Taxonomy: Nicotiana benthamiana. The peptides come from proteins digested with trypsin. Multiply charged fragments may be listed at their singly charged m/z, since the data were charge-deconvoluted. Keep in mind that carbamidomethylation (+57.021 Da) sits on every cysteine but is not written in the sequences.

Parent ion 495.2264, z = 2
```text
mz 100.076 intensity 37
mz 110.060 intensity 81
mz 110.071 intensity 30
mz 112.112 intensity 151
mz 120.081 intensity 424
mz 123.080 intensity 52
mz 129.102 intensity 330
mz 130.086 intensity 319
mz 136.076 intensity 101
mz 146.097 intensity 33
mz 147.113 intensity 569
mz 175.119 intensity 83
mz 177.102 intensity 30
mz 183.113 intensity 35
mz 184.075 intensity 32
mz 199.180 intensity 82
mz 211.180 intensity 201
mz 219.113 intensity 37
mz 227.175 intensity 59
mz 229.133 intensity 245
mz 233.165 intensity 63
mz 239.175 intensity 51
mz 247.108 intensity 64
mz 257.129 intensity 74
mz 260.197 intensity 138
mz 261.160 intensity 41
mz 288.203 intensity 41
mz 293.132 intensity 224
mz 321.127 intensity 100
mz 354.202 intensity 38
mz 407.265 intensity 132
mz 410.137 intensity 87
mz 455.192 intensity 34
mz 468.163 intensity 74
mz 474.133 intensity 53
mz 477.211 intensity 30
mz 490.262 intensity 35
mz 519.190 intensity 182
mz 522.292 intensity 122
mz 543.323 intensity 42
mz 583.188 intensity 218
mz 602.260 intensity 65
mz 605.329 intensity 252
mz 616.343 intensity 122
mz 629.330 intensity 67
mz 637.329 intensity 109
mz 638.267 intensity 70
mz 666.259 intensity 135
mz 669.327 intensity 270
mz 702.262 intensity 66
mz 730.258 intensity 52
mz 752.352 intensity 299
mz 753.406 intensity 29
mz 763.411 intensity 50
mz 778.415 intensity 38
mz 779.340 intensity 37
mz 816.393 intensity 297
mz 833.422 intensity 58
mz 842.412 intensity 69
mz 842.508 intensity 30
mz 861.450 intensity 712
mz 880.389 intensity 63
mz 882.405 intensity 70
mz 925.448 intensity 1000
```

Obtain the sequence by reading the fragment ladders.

Converting the precursor at m/z 495.2264 (2+) to neutral mass gives 988.438 Da.

y ions, from the C-terminus, starting at water plus a proton (19.018):
y1 147.113: +128.095 = K
y2 260.197: +113.084 = L/I
y3 407.265: +147.068 = F
y4 522.292: +115.027 = D
y5 669.327: +147.035 = M(+15.99)
y6 816.393: +147.066 = F
MH+ - last y ion: 173.05 = M with the terminal +42.01

We read the b series from the N-terminus, starting from a proton (1.007):
b 321.127: +320.120 = a gap (residues unknown)
b 468.163: +147.036 = M(+15.99)
b 583.188: +115.025 = D
b 730.258: +147.070 = F
Remaining mass between the last b ion and MH+ - H2O: 241.18 = possibly K + L/I (order not shown)

Assigned peptide [Acetyl]-MFM[Oxidation]DFLK, theoretical mass 988.440 Da. The steps do not tell L from I, so the letters chosen there are not shown by the ladders.

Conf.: good
Peak assignments:
  147.113 y1
  120.081 immonium F
  129.102 y1-18
  130.086 y1-17
  816.393 y6
  669.327 y5
  605.329 y5-64
  293.132 a2
  583.188 b4
  519.190 b4-64
  260.197 y2
  666.259 b5-64
  407.265 y3
  522.292 y4
  321.127 b2
  410.137 internal FM[Oxidation]D
  468.163 b3
  702.262 a5
  730.258 b5
  779.340 b6-64